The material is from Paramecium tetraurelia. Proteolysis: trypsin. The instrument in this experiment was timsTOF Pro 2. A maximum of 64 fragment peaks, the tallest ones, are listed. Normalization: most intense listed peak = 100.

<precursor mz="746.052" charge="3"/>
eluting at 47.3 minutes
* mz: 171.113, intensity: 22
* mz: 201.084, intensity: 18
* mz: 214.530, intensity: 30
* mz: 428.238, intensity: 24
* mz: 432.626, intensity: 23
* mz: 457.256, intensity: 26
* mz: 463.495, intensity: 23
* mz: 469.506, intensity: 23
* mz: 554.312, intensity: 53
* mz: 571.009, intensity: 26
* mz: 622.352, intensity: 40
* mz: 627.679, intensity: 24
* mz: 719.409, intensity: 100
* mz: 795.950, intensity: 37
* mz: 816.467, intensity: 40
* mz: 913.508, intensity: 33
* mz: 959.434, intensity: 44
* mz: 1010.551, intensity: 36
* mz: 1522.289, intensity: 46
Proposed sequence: AVANFNENPTAPPPPPPPPPSK, probability 90%
Molecular formula: C103H154N26O30 | Theoretical neutral mass: 2235.1324 Da | Explained intensity: 52% | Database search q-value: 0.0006 | Source protein: WH2 domain-containing protein (GSPATT00009881001, A0CS42) | Location: 241-262 | Measured neutral mass: 2235.134 Da | Residues the ladder does not order: A1-V2, A3-A11, P17-K22
Fragment ions:
- y6, 622.352
- y7, 719.409
- y8, 816.467
- y9, 913.508
- y9++, 457.256
- y10, 1010.551
- y11++, 554.312
- b2, 171.113